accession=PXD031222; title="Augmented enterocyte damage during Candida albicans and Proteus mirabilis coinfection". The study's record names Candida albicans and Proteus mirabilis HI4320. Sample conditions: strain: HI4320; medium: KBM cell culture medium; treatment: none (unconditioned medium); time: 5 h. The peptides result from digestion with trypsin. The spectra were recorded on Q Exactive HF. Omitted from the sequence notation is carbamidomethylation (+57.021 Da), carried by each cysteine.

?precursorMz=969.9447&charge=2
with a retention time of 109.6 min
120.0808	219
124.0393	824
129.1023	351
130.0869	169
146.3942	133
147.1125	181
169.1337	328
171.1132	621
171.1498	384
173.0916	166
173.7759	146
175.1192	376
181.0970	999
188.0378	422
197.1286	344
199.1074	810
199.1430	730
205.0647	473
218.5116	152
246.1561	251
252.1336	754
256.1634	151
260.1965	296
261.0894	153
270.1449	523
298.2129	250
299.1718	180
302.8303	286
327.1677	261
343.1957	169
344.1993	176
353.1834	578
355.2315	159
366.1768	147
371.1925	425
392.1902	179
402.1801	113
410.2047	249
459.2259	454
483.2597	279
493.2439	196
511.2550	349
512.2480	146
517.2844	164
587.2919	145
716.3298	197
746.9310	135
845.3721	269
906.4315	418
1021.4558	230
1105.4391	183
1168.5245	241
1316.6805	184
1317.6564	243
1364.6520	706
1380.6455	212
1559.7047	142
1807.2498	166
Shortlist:
  GM[Oxidation]PTATPVFDGAEEMEIK: 90%
Modified residues: oxidation on M2 | Elemental formula: C83H131N19O30S2 | Precursor error: -0.1 ppm | Matched intensity: 21% | Backbone bonds with an ion: 7 of 17 | Organism: Proteus mirabilis
Annotated peaks: 147.1125: y1, 260.1965: y2, 906.4315: y8, 1021.4558: y9, 1168.5245: y10, 1364.6520: y12, 205.0647: b2, 129.1023: y1-H2O, 130.0869: y1-NH3, 410.2047: b5-CH4SO, 511.2550: b6-CH4SO, 120.0808: imm(F)